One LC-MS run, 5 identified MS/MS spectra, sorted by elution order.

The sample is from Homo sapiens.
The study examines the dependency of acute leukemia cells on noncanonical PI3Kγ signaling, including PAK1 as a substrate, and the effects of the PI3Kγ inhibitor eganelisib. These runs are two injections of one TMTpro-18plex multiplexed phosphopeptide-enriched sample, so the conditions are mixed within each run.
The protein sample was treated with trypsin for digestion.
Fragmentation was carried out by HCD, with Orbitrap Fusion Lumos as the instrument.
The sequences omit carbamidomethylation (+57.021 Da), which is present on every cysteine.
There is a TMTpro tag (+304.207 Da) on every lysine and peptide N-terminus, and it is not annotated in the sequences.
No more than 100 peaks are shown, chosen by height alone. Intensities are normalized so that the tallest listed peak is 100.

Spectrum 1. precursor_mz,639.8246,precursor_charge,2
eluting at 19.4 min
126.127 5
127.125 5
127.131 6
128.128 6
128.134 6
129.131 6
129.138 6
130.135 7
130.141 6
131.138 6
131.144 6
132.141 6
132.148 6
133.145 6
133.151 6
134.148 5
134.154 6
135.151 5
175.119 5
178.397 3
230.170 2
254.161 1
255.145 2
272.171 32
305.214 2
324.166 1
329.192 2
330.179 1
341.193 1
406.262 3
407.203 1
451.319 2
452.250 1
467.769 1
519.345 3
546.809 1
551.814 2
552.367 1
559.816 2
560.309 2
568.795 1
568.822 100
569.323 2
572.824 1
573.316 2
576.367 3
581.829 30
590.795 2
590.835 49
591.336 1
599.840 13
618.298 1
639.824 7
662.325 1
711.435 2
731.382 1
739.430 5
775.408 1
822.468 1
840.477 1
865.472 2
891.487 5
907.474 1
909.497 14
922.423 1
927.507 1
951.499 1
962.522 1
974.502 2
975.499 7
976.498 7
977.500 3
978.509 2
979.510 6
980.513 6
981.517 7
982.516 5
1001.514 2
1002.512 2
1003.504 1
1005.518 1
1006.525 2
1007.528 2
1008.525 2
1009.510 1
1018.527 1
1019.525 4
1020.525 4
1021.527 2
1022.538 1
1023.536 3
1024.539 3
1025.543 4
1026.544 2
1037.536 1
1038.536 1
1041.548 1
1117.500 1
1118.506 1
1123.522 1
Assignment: TIGYTS[+79.9663]PR
How sure: firm, 99%
Taxon: Homo sapiens | Measured neutral mass: 1277.635 Da
Annotation: 126.127: tag reporter, 127.125: tag reporter, 127.131: tag reporter, 128.128: tag reporter, 128.134: tag reporter, 129.131: tag reporter, 129.138: tag reporter, 130.135: tag reporter, 130.141: tag reporter, 131.138: tag reporter, 131.144: tag reporter, 132.141: tag reporter, 132.148: tag reporter, 133.145: tag reporter, 133.151: tag reporter, 134.148: tag reporter, 134.154: tag reporter, 135.151: tag reporter, 175.119: y1, 254.161: y2-H2O, 255.145: y2-NH3, 272.171: y2, 305.214: cleaved tag, 341.193: y3-H3PO4, 406.262: b1, 519.345: b2, 576.367: b3, 590.835: prec-H3PO4++, 591.336: prec-H3PO4++ M+1, 639.824: prec++, 662.325: y6-H3PO4, 711.435: a4, 739.430: b4, 775.408: y7-H3PO4, 822.468: b5-H2O, 840.477: b5, 909.497: b6-H3PO4

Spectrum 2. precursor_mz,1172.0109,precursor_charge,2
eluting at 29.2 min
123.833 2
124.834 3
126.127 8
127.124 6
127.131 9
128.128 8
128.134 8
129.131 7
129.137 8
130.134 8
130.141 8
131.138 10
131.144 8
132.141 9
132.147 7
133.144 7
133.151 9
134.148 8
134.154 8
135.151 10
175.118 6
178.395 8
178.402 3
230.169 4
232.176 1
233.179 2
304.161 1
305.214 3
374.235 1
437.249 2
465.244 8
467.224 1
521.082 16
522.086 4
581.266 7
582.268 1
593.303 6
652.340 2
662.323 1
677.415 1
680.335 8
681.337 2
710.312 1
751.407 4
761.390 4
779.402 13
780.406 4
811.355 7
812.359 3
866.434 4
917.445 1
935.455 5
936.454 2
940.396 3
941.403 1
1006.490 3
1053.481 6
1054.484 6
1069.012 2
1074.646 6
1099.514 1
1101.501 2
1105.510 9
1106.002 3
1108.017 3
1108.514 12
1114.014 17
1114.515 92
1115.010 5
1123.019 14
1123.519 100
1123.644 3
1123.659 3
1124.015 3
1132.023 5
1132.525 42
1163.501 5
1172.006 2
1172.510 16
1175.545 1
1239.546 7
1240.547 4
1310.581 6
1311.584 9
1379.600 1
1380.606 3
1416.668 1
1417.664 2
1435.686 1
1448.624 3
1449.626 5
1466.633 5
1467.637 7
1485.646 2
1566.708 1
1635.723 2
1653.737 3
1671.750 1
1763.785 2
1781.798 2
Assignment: CQSVSS[+79.9663]AGELETENYER
How sure: firm, 98%
Taxon: Homo sapiens | Measured neutral mass: 2342.007 Da
Annotation: 126.127: tag reporter, 127.124: tag reporter, 127.131: tag reporter, 128.128: tag reporter, 128.134: tag reporter, 129.131: tag reporter, 129.137: tag reporter, 130.134: tag reporter, 130.141: tag reporter, 131.138: tag reporter, 131.144: tag reporter, 132.141: tag reporter, 132.147: tag reporter, 133.144: tag reporter, 133.151: tag reporter, 134.148: tag reporter, 134.154: tag reporter, 135.151: tag reporter, 175.118: y1, 304.161: y2, 305.214: cleaved tag, 437.249: a1, 465.244: b1, 467.224: y3, 581.266: y4, 582.268: y4 M+1, 593.303: b2, 652.340: a3, 662.323: b3-H2O, 680.335: b3, 681.337: b3 M+1, 710.312: y5, 751.407: a4, 761.390: b4-H2O, 779.402: b4, 780.406: b4 M+1, 811.355: y6, 812.359: y6 M+1, 866.434: b5, 935.455: b6-H3PO4, 936.454: b6-H3PO4 M+1, 940.396: y7, 941.403: y7 M+1, 1006.490: b7-H3PO4, 1053.481: y8, 1054.484: y8 M+1, 1123.019: prec-H3PO4++, 1163.501: prec-NH3++, 1172.006: prec++, 1239.546: y10, 1240.547: y10 M+1, 1310.581: y11, 1311.584: y11 M+1, 1379.600: y12-H3PO4, 1466.633: y13-H3PO4, 1467.637: y13-H3PO4 M+1

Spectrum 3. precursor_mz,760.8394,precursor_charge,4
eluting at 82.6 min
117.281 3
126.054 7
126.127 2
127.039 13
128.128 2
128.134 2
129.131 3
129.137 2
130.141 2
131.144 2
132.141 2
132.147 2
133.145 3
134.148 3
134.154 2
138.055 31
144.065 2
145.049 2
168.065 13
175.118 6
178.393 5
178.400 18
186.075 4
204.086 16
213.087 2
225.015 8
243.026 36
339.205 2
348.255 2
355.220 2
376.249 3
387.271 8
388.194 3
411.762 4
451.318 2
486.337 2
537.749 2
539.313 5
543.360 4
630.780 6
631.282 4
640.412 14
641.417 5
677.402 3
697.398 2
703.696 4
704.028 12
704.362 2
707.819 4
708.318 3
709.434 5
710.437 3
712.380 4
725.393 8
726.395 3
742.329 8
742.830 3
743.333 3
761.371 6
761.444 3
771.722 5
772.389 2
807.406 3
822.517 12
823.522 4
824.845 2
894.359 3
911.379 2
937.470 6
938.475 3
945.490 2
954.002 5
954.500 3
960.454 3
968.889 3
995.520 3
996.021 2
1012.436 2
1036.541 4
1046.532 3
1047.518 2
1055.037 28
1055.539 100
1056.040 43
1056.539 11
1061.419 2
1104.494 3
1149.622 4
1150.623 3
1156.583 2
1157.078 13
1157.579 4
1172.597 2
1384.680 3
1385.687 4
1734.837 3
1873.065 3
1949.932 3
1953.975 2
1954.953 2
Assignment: FRS[+79.9663]PSDEGPGSM[+15.9949]GDDGQLS[+79.9663]PGVLVR
How sure: firm, 98%
Taxon: Homo sapiens | Measured neutral mass: 3039.328 Da
Annotation: 126.127: tag reporter, 128.128: tag reporter, 128.134: tag reporter, 129.131: tag reporter, 129.137: tag reporter, 130.141: tag reporter, 131.144: tag reporter, 132.141: tag reporter, 132.147: tag reporter, 133.145: tag reporter, 134.148: tag reporter, 134.154: tag reporter, 175.118: y1, 339.205: b3-H3PO4++, 355.220: y7-H3PO4++, 387.271: y3, 388.194: b3++, 411.762: y8-H3PO4++, 486.337: y4, 537.749: b6++, 543.360: y5, 630.780: b8++, 631.282: b8++ M+1, 640.412: y6, 641.417: y6 M+1, 677.402: b3-H3PO4, 707.819: b10++, 708.318: b10++ M+1, 709.434: y7-H3PO4, 710.437: y7-H3PO4 M+1, 742.329: b11-H2O++, 742.830: b11-H2O++ M+1, 743.333: b11-H2O++ M+2, 807.406: y7, 822.517: y8-H3PO4, 823.522: y8-H3PO4 M+1, 824.845: b12++

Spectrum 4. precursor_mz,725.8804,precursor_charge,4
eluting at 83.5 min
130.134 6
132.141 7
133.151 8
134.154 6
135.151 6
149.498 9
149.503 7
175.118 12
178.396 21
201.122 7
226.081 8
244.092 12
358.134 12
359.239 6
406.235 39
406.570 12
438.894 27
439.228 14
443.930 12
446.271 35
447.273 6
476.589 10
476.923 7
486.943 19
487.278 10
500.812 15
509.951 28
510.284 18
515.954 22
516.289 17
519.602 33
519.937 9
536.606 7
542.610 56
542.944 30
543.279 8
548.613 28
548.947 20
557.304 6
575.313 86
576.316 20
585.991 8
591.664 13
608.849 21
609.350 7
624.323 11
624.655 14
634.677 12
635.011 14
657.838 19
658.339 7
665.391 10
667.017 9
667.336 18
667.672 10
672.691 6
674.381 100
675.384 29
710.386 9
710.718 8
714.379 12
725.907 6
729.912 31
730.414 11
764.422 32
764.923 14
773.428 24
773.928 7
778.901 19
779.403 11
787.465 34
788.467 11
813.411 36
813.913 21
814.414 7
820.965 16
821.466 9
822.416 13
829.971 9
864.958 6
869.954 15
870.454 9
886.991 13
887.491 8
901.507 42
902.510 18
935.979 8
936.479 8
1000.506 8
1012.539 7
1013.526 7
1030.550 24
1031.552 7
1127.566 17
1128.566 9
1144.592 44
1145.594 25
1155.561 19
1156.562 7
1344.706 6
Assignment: KGS[+79.9663]HTDLESINENLVESALR
How sure: firm, 99%
Taxon: Homo sapiens | Measured neutral mass: 2899.492 Da
Annotation: 130.134: tag reporter, 132.141: tag reporter, 133.151: tag reporter, 134.154: tag reporter, 135.151: tag reporter, 175.118: y1, 201.122: internal-SI, 226.081: internal-NE-H2O, 244.092: internal-NE, 358.134: internal-NEN, 359.239: y3, 438.894: b6+++, 439.228: b6+++ M+1, 446.271: y4, 447.273: y4 M+1, 476.589: b7+++, 476.923: b7+++ M+1, 500.812: b4-H3PO4++, 519.602: b8+++, 519.937: b8+++ M+1, 548.613: b9+++, 548.947: b9+++ M+1, 557.304: y5-H2O, 575.313: y5, 576.316: y5 M+1, 608.849: b6-H3PO4++, 609.350: b6-H3PO4++ M+1, 624.323: b11+++, 624.655: b11+++ M+1, 657.838: b6++, 658.339: b6++ M+1, 665.391: b7-H3PO4++, 667.336: b12+++, 667.672: b12+++ M+1, 674.381: y6, 675.384: y6 M+1, 714.379: b7++, 729.912: b8-H3PO4++, 730.414: b8-H3PO4++ M+1, 773.428: b9-H3PO4++, 773.928: b9-H3PO4++ M+1, 778.901: b8++, 779.403: b8++ M+1, 787.465: y7, 788.467: y7 M+1, 813.411: b9-H2O++, 813.913: b9-H2O++ M+1, 814.414: b9-H2O++ M+2, 822.416: b9++, 829.971: b10-H3PO4++, 869.954: b10-H2O++, 870.454: b10-H2O++ M+1, 886.991: b11-H3PO4++, 887.491: b11-H3PO4++ M+1, 901.507: y8, 902.510: y8 M+1, 935.979: b11++, 936.479: b11++ M+1, 1000.506: b12++, 1012.539: y9-H2O, 1013.526: y9-NH3, 1030.550: y9, 1031.552: y9 M+1, 1127.566: y10-NH3, 1128.566: y10-NH3 M+1, 1144.592: y10, 1145.594: y10 M+1, 1344.706: y12

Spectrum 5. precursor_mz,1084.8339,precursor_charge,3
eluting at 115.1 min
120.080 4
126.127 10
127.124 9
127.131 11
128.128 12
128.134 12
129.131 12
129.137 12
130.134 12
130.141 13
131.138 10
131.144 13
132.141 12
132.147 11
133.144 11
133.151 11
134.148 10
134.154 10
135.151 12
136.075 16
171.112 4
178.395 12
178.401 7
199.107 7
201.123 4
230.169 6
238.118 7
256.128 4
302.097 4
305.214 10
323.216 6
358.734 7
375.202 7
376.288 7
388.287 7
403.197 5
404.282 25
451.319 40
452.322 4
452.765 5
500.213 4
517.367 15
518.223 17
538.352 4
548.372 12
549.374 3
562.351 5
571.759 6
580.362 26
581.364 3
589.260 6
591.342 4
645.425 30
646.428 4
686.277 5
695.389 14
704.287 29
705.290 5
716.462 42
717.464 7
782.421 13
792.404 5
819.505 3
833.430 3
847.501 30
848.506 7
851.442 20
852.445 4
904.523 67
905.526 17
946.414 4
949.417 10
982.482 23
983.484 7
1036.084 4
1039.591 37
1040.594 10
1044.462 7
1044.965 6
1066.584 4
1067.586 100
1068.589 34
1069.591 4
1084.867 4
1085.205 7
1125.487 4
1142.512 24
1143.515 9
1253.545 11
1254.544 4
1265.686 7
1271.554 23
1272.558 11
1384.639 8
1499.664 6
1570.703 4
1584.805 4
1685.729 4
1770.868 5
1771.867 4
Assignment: VLQAMGYPTGFDADIECMS[+79.9663]SDEK
How sure: firm, 98%
Taxon: Homo sapiens | Measured neutral mass: 3251.480 Da
Annotation: 120.080: Imm-F, 126.127: tag reporter, 127.124: tag reporter, 127.131: tag reporter, 128.128: tag reporter, 128.134: tag reporter, 129.131: tag reporter, 129.137: tag reporter, 130.134: tag reporter, 130.141: tag reporter, 131.138: tag reporter, 131.144: tag reporter, 132.141: tag reporter, 132.147: tag reporter, 133.144: tag reporter, 133.151: tag reporter, 134.148: tag reporter, 134.154: tag reporter, 135.151: tag reporter, 136.075: Imm-Y, 171.112: internal-PT-CO, 199.107: internal-PT, 238.118: internal-PTG-H2O, 256.128: internal-PTG, 302.097: internal-DAD, 305.214: cleaved tag, 376.288: a1, 403.197: internal-PTGF, 404.282: b1, 451.319: y1, 452.322: y1 M+1, 517.367: b2, 518.223: internal-PTGFD, 562.351: y2-H2O, 571.759: y7-H3PO4++, 580.362: y2, 581.364: y2 M+1, 589.260: internal-PTGFDA, 645.425: b3, 646.428: b3 M+1, 695.389: y3, 716.462: b4, 717.464: b4 M+1, 782.421: y4, 819.505: a5, 847.501: b5, 848.506: b5 M+1, 851.442: y5-H3PO4, 852.445: y5-H3PO4 M+1, 904.523: b6, 905.526: b6 M+1, 949.417: y5, 982.482: y6-H3PO4, 983.484: y6-H3PO4 M+1, 1039.591: a7, 1040.594: a7 M+1, 1044.462: y16-H3PO4++, 1044.965: y16-H3PO4++ M+1, 1067.586: b7, 1068.589: b7 M+1, 1069.591: b7 M+2, 1142.512: y7-H3PO4, 1143.515: y7-H3PO4 M+1, 1265.686: b9, 1271.554: y8-H3PO4, 1272.558: y8-H3PO4 M+1, 1384.639: y9-H3PO4, 1499.664: y10-H3PO4, 1570.703: y11-H3PO4, 1584.805: b12, 1685.729: y12-H3PO4, 1770.868: b14, 1771.867: b14 M+1